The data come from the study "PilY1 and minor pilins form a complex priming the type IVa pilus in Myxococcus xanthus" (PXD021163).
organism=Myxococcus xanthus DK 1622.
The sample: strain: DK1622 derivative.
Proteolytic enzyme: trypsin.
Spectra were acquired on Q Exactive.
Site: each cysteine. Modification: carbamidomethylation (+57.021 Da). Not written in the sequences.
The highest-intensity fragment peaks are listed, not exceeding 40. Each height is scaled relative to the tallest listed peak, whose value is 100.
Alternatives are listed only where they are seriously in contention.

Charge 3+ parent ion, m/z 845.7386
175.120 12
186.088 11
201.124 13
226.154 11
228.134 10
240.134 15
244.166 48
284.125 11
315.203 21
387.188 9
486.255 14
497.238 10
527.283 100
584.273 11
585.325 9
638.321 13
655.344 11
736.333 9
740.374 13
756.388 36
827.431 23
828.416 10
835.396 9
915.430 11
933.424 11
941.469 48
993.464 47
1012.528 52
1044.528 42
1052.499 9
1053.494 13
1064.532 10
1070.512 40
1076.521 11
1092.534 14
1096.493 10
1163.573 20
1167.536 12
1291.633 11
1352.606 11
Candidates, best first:
  VTGLDVNM(+15.99)SYAANLENATQPDAPK 0.99
Chemical formula: C107H171N29O40S; Calculated monoisotopic mass: 2534.1959 Da; Backbone bonds with an ion: 14 of 23; From protein: Pyruvate dehydrogenase complex, E1 component, pyruvate dehydrogenase, beta subunit (pdhB, Q1D8Y7); Protein positions: 291-314; Measured neutral mass: 2534.194 Da; Order taken from the database: V1-T2, G3-D5, N7-Y10, A12-N13, P20-D21, P23-K24
What each peak is: 186.088 is int. AN | 201.124 is b2 | 226.154 is y2-H2O | 228.134 is int. NL | 240.134 is b3-H2O | 244.166 is y2 | 284.125 is int. PDA | 315.203 is y3 | 387.188 is int. TGLD | 486.255 is b5 | 527.283 is y5 | 585.325 is b6 | 638.321 is y6-NH3 | 655.344 is y6 | 756.388 is y7 | 827.431 is y8 | 915.430 is b9-H2O | 941.469 is y9 | 1052.499 is y10-H2O | 1053.494 is y10-NH3 | 1070.512 is y10 | 1096.493 is b10 | 1167.536 is b11 | 1352.606 is b13